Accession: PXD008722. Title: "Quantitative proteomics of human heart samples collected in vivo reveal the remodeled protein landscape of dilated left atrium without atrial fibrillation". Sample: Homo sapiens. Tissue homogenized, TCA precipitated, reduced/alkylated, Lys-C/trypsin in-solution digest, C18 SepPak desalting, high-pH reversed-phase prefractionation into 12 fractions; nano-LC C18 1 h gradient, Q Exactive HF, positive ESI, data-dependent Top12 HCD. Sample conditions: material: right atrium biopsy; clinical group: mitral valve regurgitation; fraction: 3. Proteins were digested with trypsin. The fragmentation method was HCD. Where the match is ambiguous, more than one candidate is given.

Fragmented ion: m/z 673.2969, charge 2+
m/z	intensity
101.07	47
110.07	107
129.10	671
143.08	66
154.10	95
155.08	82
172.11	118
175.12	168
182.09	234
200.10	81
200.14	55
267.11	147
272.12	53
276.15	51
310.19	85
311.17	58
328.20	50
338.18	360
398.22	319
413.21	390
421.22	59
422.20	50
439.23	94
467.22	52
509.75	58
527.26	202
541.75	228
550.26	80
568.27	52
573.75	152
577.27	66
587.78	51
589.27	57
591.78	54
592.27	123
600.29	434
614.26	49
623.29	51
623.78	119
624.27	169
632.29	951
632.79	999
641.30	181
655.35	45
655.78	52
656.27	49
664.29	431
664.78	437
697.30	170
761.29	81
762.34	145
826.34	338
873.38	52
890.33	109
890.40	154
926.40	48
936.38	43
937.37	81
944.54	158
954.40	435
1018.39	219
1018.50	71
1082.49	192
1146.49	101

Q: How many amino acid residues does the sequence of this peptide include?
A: Number of residues: 10.

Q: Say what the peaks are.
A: 175.12 (y1), 338.18 (y2), 467.22 (y3), 614.26 (y4), 761.29 (y5), 890.33 (y6), 1018.39 (y7), 1146.49 (y8), 573.75 (y8^2), 200.10 (b2), 328.20 (b3), 550.26 (y4-64), 697.30 (y5-64), 826.34 (y6-64), 954.40 (y7-64), 1082.49 (y8-64), 541.75 (y8-64^2), 182.09 (b2-18), 310.19 (b3-18), 311.17 (b3-17), 439.23 (b4-17), 568.27 (b5-17), 101.07 (a1), 172.11 (a2), 641.30 (precursor-64^2), 664.29 (precursor-18^2), 664.78 (precursor-17^2)

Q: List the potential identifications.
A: QAKQEM[+15.9949]M[+15.9949]EYR - secure

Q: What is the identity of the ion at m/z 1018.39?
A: It is y7 at m/z 1018.39: the last 7 residues (QEMMEYR), charge 1+.

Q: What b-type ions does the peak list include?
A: b2 and b3.